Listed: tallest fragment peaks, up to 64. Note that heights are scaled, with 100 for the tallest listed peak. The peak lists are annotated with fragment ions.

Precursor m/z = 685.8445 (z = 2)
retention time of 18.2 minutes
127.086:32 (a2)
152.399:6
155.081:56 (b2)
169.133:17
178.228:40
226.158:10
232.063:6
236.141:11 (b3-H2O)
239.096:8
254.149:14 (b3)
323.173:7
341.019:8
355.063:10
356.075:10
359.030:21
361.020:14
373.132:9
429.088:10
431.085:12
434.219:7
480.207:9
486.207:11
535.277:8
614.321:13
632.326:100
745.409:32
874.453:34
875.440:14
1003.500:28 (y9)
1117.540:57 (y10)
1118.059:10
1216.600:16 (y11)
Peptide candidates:
1. GPVNDELPTEATK	65%

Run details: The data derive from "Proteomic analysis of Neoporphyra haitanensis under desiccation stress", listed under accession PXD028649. Sample from Pyropia haitanensis. The sample: material: thalli; treatment: desiccation to 5% relative water content. The proteins were cleaved with trypsin. The spectra come from Orbitrap Fusion Lumos, and fragmentation was by HCD.